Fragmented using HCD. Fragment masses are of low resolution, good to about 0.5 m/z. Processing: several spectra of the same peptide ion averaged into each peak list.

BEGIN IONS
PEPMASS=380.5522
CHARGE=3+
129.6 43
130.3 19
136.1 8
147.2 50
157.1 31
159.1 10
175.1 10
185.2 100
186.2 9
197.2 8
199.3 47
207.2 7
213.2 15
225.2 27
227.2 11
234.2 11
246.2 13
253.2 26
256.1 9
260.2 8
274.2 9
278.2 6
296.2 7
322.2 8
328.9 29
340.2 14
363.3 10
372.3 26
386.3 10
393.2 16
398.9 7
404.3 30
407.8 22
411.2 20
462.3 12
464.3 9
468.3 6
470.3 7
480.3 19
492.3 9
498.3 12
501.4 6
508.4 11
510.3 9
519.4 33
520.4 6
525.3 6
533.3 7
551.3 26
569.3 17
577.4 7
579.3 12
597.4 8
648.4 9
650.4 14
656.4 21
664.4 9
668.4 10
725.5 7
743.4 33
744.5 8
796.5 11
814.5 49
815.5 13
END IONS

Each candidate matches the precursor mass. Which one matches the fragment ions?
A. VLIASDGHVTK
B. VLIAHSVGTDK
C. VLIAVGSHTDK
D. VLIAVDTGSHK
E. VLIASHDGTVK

E.

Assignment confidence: 0.99
Interpreted peaks: y1 at 147.2; y2 at 246.2; y4 at 404.3; y5 at 519.4; y5++ at 260.2; y6 at 656.4; y6++ at 328.9; y7 at 743.4; y7++ at 372.3; y8 at 814.5; y8++ at 407.8; y9++ at 464.3; b2 at 213.2; b4++ at 199.3; y4-H2O at 386.3; y5-H2O at 501.4; y7-H2O at 725.5; y8-H2O at 796.5; y8-H2O++ at 398.9; a2 at 185.2; y5 isotope at 520.4; y7 isotope at 744.5; y8 isotope at 815.5